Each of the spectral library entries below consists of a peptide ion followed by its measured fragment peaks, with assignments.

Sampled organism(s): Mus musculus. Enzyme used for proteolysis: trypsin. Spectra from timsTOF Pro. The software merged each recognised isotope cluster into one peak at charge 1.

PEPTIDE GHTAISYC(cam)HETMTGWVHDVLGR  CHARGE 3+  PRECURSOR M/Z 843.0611
195.09 5 b_2
253.11 4
275.14 6 b_6-18^2+
296.13 17 b_3
349.16 9 b_4-18
367.17 12 b_4
444.29 11 y_4
453.27 5
480.25 7 b_5
491.27 7 y_8^2+
525.34 10
560.31 7
567.29 18 b_6
570.30 6 y_10^2+
620.77 8
621.25 6
663.76 5
686.29 6
696.37 29 y_6
723.31 6
736.31 5 b_13-18^2+
736.80 10
756.41 5
778.70 9
787.08 4
795.45 13 y_7
844.87 8
845.05 5
866.87 7 b_15^2+
890.38 8 b_8
892.38 6
895.41 4
899.40 5 y_15^2+
899.92 8
943.55 4
962.40 9
982.44 8
1004.22 5
1018.47 5
1038.58 7
1039.55 10
1081.52 6
1136.56 7
1139.59 7 y_10
1142.60 4
1151.54 9
1197.25 5
1258.54 16
1440.66 10
1489.64 7 b_13
1500.74 5 y_13
1614.56 6
1688.47 7
1960.89 7 y_16
2009.77 6
2047.91 35 y_17
2162.02 12
2232.03 47 y_19
2315.07 24 y_20-18
2333.08 71 y_20
2473.15 19
2492.12 26
2509.15 76
2527.17 100 precursor
Chance of being right: 99%